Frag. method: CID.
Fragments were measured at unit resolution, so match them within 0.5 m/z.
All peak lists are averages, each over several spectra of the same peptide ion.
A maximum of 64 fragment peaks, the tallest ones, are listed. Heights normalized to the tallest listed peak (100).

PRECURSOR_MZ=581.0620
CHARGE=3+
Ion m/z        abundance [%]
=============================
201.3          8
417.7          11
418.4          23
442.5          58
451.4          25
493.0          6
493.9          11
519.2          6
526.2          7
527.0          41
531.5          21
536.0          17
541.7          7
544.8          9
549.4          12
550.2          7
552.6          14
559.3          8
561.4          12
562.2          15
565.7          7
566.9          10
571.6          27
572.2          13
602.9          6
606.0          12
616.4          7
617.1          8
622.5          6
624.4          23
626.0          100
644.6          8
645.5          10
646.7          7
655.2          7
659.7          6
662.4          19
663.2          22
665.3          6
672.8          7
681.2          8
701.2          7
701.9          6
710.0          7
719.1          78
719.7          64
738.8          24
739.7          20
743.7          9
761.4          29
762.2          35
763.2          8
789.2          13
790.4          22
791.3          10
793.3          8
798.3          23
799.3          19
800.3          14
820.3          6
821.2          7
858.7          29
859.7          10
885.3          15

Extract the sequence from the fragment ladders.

Given a precursor m/z of 581.0620 and a charge of 3+, the neutral mass equals 1740.164 Da.

b ions: N-terminus first, starting mass one proton (1.007):
b1 418.4: +417.4 = L/I with the terminal +304.21
b2 531.5: +113.1 = L/I
b3 644.6: +113.1 = L/I
b4 743.7: +99.1 = V
b5 858.7: +115.0 = D
From the last b ion to the whole peptide (MH+ - H2O): 864.5 = possibly K(+304.21) + K(+304.21)

So far the sequence reads (itraq8)-LLLVD<gap 864.5>, with masses in place of the unread parts. Leu and Ile weigh the same, so both are written L.

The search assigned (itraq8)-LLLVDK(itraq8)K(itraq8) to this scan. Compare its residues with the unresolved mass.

864.5: K(itraq8)K(itraq8), 864.601 by calculation
Whole peptide: calculated 1740.164 Da, measured 1740.164.

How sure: confident
Assignments: {"451.4": "y1", "549.4": "y4^2", "606.0": "y5^2", "418.4": "b1", "531.5": "b2", "644.6": "b3", "743.7": "b4", "858.7": "b5", "859.7": "b5 iso1"}